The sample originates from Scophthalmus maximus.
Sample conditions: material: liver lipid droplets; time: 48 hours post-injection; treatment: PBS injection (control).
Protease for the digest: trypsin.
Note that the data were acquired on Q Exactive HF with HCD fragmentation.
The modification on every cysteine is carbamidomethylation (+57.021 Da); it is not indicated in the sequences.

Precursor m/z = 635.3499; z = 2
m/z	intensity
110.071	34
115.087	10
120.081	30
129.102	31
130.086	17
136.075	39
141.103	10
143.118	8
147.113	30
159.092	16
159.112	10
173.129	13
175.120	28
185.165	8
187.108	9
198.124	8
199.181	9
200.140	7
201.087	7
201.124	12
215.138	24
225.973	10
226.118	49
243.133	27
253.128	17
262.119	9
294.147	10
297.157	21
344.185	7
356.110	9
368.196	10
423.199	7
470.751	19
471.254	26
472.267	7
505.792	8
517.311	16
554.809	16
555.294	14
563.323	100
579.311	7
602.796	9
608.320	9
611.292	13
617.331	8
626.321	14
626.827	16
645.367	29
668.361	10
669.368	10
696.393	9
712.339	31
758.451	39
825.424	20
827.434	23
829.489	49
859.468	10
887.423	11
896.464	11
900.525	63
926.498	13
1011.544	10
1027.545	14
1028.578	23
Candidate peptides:
- GSPQAALQSLAAR (confident, 99%)
Mods: none
Molecular formula: C53H92N18O18
Mass error: +1.2 ppm
Share of listed intensity explained: 34%
Order taken from the database: G1-S2, S9-A12
Identified fragments: 175.120 y1; 297.157 PQA internal; 423.199 b5-H2O; 505.792 y10-H2O(2+); 517.311 y5; 554.809 y11-NH3(2+); 563.323 y11(2+); 645.367 y6; 758.451 y7; 829.489 y8; 900.525 y9; 1028.578 y10